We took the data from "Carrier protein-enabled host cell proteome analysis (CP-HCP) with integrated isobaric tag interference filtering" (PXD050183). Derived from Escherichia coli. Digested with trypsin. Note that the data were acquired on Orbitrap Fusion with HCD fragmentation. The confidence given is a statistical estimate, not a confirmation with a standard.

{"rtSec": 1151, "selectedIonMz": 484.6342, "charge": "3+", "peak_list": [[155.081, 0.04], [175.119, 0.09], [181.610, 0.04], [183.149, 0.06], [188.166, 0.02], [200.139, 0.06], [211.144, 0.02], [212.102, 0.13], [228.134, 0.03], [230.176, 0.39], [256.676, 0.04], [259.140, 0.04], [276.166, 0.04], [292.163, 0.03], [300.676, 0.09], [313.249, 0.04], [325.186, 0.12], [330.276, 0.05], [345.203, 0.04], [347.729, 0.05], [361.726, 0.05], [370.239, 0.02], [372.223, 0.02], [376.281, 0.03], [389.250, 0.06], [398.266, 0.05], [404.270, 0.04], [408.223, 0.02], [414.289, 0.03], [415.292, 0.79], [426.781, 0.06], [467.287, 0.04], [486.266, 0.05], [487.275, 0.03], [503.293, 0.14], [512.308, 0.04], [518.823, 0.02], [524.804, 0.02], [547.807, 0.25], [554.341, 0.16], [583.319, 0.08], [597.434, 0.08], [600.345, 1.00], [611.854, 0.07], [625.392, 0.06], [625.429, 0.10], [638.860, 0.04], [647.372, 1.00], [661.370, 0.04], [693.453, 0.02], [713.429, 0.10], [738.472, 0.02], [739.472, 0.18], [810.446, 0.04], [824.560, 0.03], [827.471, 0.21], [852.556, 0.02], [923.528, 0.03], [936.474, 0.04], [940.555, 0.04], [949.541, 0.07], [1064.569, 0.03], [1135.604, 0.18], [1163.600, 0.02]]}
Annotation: 155.081 -> internal-GP, 175.119 -> y1, 183.149 -> internal-PL-CO, 200.139 -> internal-LN-CO, 211.144 -> internal-PL, 212.102 -> internal-PN, 228.134 -> internal-LN, 256.676 -> b3 2+, 259.140 -> y2-NH3, 276.166 -> y2, 292.163 -> y5-NH3 2+, 300.676 -> y5 2+, 325.186 -> internal-PLN, 361.726 -> b5-NH3 2+, 370.239 -> b5 2+, 372.223 -> y3-NH3, 389.250 -> y3, 426.781 -> b6 2+, 486.266 -> y4-NH3, 503.293 -> y4, 583.319 -> y5-NH3, 600.345 -> y5, 625.429 -> b4, 713.429 -> y6, 739.472 -> b5, 810.446 -> y7-NH3, 824.560 -> a6, 827.471 -> y7, 852.556 -> b6, 923.528 -> y8-NH3, 940.555 -> y8
ID: K(tmt)GPLNLPNLTR
Confidence: 0.90
Runners-up: (tmt)-KGPLNLPNLTR 0.05
These differ only in where the modification sits.
Theoretical neutral mass: 1450.8823 Da | Precursor error: -1.0 ppm | Matched intensity: 44% | Source protein: Phosphopentomutase (deoB, P0A6K8) | Residues: 48-58 | Order not fixed by the main ion series: K1-P3